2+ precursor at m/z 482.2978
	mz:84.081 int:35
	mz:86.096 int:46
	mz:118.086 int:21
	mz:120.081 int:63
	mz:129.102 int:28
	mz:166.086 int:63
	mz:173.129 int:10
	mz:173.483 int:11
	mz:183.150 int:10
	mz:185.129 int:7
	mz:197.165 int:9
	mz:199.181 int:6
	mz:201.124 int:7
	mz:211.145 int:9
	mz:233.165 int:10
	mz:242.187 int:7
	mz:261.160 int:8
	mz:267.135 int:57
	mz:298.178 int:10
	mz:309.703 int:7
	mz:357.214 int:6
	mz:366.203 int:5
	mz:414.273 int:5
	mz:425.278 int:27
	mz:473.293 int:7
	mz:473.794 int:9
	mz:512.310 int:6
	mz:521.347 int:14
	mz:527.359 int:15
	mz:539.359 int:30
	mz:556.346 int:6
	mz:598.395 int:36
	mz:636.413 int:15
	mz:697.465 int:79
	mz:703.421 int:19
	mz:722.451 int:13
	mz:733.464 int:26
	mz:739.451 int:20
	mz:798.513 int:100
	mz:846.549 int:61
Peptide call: KLTALAVTF
Confidence: almost certain
Runners-up: none in contention
Mods: none; Elemental formula: C46H78N10O12; Calculated mass: 962.5801 Da; Error: +1.0 ppm; Source protein: NADH-ubiquinone oxidoreductase chain 5 (MT-ND5, P03915); Taxon: Homo sapiens
Fragment ions:
	mz:84.081 int:35 "imm K-NH3"
	mz:86.096 int:46 "imm L/I"
	mz:118.086 int:21 "?"
	mz:120.081 int:63 "imm F"
	mz:129.102 int:28 "?"
	mz:166.086 int:63 "y1"
	mz:173.129 int:10 "int(VT-CO)"
	mz:173.483 int:11 "?"
	mz:183.150 int:10 "?"
	mz:185.129 int:7 "int(AL)"
	mz:197.165 int:9 "?"
	mz:199.181 int:6 "?"
	mz:201.124 int:7 "int(VT)"
	mz:211.145 int:9 "?"
	mz:233.165 int:10 "?"
	mz:242.187 int:7 "b2"
	mz:261.160 int:8 "?"
	mz:267.135 int:57 "y2"
	mz:298.178 int:10 "?"
	mz:309.703 int:7 "?"
	mz:357.214 int:6 "int(TALA)"
	mz:366.203 int:5 "y3"
	mz:414.273 int:5 "b4"
	mz:425.278 int:27 "?"
	mz:473.293 int:7 "precursor-H2O^2"
	mz:473.794 int:9 "?"
	mz:512.310 int:6 "?"
	mz:521.347 int:14 "?"
	mz:527.359 int:15 "b5"
	mz:539.359 int:30 "?"
	mz:556.346 int:6 "?"
	mz:598.395 int:36 "b6"
	mz:636.413 int:15 "?"
	mz:697.465 int:79 "b7"
	mz:703.421 int:19 "?"
	mz:722.451 int:13 "?"
	mz:733.464 int:26 "?"
	mz:739.451 int:20 "?"
	mz:798.513 int:100 "b8"
	mz:846.549 int:61 "?"
Looks chimeric with: KLPLSPPLV (2+, m/z 482.32): y1 118.086, y4 425.278, y5 512.310, b5 539.359, b6 636.413, y7 722.451, b7 733.464, b8 846.549

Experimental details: The sample was taken from Homo sapiens. Recorded for this sample: run type: fraction series; strain: SK-N-MC expressing HLA-A*02:01; material: cells; health: Ewing sarcoma; treatment: untreated; extract: HLA class I peptides (bb7.2 immunoprecipitation); fraction: 8. Was there a digestion step? No, the peptides were measured without protease treatment. Recorded on Orbitrap Fusion.